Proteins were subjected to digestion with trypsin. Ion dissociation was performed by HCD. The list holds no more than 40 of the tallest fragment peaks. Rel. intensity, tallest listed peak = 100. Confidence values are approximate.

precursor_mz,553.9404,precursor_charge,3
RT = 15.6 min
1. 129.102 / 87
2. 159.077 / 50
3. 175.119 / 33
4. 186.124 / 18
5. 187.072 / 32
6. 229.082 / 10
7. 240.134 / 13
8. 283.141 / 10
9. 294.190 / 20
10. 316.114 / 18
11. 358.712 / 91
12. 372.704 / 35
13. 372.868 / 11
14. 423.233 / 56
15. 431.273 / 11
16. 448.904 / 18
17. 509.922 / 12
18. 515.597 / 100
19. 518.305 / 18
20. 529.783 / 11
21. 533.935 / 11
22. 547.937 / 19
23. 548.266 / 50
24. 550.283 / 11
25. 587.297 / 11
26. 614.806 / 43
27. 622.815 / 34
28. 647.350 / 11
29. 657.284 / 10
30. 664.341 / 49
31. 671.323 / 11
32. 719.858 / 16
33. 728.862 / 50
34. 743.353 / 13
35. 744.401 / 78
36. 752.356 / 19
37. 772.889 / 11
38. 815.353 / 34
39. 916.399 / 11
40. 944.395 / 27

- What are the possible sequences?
  1. DAEVERDEERKQR, confident, 99%

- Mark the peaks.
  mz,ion
159.077,a2
175.119,y1
187.072,b2
294.190,y4^2
316.114,b3
358.712,y5^2
423.233,y6^2
431.273,y3
448.904,y10^3
515.597,y12^3
547.937,precursor-H2O^3
548.266,precursor-NH3^3
550.283,y8-NH3^2
614.806,y9-NH3^2
664.341,y10-NH3^2
728.862,y11-NH3^2
743.353,b12^2
772.889,y12^2
815.353,b7
916.399,a8
944.395,b8